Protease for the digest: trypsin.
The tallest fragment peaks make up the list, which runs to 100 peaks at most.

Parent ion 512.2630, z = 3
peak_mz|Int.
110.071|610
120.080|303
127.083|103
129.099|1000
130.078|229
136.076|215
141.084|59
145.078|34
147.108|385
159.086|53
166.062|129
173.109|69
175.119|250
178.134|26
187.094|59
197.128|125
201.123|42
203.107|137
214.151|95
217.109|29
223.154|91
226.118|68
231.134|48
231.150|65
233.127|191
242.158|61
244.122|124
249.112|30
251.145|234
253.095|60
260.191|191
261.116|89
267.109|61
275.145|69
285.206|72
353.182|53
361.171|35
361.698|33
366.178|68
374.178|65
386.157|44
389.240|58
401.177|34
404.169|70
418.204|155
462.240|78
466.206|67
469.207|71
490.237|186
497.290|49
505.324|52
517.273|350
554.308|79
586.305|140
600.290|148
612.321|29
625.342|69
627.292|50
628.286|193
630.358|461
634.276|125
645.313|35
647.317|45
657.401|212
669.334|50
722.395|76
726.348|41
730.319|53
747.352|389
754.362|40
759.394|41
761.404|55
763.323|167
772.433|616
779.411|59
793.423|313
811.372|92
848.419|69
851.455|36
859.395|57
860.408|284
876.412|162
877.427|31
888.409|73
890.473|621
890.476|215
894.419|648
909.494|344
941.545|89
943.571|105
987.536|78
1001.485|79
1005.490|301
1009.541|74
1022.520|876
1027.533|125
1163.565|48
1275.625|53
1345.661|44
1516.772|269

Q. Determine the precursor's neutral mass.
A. Result 1533.767 Da; calc: (m/z − 1.00728) × 3.

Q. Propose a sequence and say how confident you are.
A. QIEHHPYLVQDR, almost certain

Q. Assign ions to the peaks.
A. {"175.12": "y1", "418.20": "y3", "517.27": "y4", "630.36": "y5", "793.42": "y6", "890.47": "y7", "1027.53": "y8", "647.32": "y10++", "645.31": "b5", "401.18": "y3-NH3", "1275.63": "y10-H2O", "353.18": "b3-H2O", "490.24": "b4-H2O", "628.29": "b5-NH3", "888.41": "b7-NH3", "1001.49": "b8-NH3", "386.16": "internal EHH-H2O", "404.17": "internal EHH", "110.07": "Imm-H", "136.08": "Imm-Y"}

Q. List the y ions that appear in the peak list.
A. y1, y3, y4, y5, y6, y7, y8 and y10.

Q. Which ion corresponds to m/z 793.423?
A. m/z 793.423 represents y6, namely the last 6 residues (YLVQDR), charge 1+.